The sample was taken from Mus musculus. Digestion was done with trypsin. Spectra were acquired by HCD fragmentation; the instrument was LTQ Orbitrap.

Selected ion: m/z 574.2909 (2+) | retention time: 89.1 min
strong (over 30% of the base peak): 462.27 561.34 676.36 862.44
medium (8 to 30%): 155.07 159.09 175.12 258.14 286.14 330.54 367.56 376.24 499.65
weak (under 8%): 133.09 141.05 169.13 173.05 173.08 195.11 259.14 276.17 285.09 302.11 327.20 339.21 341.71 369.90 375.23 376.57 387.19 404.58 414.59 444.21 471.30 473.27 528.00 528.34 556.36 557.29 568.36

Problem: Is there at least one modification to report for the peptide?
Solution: No, none.

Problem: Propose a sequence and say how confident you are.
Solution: DGIWDVSVTR (prob. 99%)

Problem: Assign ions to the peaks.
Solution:
159.09  immonium W
173.05  b2+
175.12  y1+
258.14  a3+
259.14  y2-NH3+
276.17  y2+
286.14  b3+
375.23  y3+
462.27  y4+
561.34  y5+
676.36  y6+
862.44  y7+

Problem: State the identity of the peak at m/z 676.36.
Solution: m/z 676.36 represents y6+, namely the last 6 residues (DVSVTR), charge 1+.

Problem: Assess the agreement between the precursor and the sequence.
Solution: The m/z calculates to 574.2907, so the error is +0.3 ppm.

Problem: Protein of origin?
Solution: WD repeat-containing protein 37 (Wdr37, Q8CBE3), residues 157 to 166.